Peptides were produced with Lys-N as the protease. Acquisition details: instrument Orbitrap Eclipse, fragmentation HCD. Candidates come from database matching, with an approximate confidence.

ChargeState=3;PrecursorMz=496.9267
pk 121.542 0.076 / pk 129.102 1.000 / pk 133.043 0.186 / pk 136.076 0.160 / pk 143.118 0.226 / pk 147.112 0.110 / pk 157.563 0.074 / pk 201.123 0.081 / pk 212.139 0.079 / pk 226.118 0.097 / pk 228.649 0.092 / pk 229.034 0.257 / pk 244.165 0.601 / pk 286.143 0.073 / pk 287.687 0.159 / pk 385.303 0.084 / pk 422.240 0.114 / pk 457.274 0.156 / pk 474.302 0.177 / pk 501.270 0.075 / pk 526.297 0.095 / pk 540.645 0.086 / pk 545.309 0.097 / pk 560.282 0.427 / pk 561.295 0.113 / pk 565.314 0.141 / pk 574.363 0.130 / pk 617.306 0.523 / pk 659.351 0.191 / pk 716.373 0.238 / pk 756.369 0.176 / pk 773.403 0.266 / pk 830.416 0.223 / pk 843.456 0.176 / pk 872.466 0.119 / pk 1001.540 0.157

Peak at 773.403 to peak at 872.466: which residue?
That is a gap of 99.063, so it matches valine (V) (residue mass 99.068).

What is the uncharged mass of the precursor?
Take the m/z, subtract 1.00728, multiply what remains by 3, and you get 1487.758 Da.

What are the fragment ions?
129.102 y1-H2O+; 244.165 y2+; 617.306 b6+; 560.282 y5+; 773.403 y7+; 716.373 b7+; 830.416 b8+; 659.351 y6+; 133.043 immonium C(cam); 756.369 y7-NH3+; 457.274 b5+; 872.466 y8+; 147.112 y1+

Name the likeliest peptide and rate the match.
- KLGGTC[Carbamidomethyl]VNVGC[Carbamidomethyl]VPK (99%)

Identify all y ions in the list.
y1, y2, y5, y6, y7 and y8.

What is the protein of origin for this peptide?
Glutathione reductase, mitochondrial (GSR, P00390), residues 97 to 110.

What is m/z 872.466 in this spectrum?
m/z 872.466 is assigned as y8+, that is, the last 8 residues (VNVGCVPK), charge 1+.